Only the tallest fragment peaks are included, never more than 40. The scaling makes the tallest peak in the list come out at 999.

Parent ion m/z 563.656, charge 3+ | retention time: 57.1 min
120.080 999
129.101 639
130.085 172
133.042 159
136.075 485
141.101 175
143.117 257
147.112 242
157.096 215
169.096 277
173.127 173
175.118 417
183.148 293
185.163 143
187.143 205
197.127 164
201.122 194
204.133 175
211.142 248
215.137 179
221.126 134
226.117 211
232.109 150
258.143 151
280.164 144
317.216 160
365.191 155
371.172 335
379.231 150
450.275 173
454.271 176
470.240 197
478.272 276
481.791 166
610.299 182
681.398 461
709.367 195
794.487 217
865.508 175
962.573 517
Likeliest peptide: VGTPLC[Carbamidomethyl]VPALGGLHIGK
Conf.: firm, 99%
Modified residues: carbamidomethylation on C6
Theoretical neutral mass: 1687.9443 Da
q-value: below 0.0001
Protein: Eukaryotic translation initiation factor 5B (PTTT1_LOCUS49502, A0A8J9SIJ2)
Residues: 501-517
Organism: Phaeodactylum tricornutum
Measured neutral mass: 1687.946 Da
Order taken from the database: V1-G2, P4-V7, P8-A9, G11-L13
Fragment assignments: 129.10 (a2) | 962.57 (y10) | 681.40 (y7) | 371.17 (internal PLC[Carbamidomethyl]) | 147.11 (y1) | 794.49 (y8) | 157.10 (b2) | 470.24 (internal PLC[Carbamidomethyl]V) | 709.37 (b7-H2O) | 610.30 (b6-H2O) | 454.27 (y4) | 204.13 (y2) | 130.09 (y1-NH3) | 481.79 (y10(2+)) | 317.22 (y3) | 133.04 (Imm-C(cam)) | 365.19 (internal GGLH) | 258.14 (b3)

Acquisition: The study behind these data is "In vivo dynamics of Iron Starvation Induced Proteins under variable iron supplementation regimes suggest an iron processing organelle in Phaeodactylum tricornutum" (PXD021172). The analysed material came from Phaeodactylum tricornutum. Sample details: material: cells. Proteolysis: trypsin. Recorded on Q Exactive Plus.